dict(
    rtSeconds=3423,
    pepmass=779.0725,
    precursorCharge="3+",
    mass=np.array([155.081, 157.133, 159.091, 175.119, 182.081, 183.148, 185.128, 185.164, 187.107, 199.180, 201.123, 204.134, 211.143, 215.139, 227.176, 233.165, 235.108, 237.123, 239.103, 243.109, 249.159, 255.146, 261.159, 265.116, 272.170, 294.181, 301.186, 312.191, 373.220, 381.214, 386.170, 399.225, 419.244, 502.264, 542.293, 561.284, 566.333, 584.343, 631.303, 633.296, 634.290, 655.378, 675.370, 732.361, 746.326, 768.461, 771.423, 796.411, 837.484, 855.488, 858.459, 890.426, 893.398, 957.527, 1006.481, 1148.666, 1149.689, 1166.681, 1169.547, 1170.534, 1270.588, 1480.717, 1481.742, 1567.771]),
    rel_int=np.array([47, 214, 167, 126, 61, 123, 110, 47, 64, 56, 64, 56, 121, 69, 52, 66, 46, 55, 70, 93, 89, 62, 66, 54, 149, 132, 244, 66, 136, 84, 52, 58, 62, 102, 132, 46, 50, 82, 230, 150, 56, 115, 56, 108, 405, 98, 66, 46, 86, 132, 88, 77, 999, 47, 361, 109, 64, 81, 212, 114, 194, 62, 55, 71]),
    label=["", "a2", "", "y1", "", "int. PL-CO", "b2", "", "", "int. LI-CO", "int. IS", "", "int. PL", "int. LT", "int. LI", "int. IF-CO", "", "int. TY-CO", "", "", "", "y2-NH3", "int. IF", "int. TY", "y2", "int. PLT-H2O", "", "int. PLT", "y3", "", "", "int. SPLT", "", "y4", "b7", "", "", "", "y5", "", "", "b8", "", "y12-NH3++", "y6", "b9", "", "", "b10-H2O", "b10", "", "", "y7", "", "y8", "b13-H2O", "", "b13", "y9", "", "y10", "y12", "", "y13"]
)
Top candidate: AIGGSGVLISPLTYIFDEETPR
Confidence: probable, 90%
Mods: none
Molecular formula: C106H167N25O34
Share of listed intensity explained: 71%
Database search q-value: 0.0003
Neutral mass: 2334.196 Da
Stretches of unproven order: A1-I2, G3-V7, P11-L12

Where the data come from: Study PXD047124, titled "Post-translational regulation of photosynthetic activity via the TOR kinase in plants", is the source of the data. organism=Nicotiana benthamiana. Recorded for this sample: material: leaf; treatment: biotin labelling; time: 2 h; extract: streptavidin enrichment of biotinylated proteins. Peptides were produced with trypsin as the protease. Fragmentation by HCD; spectra measured on Q Exactive.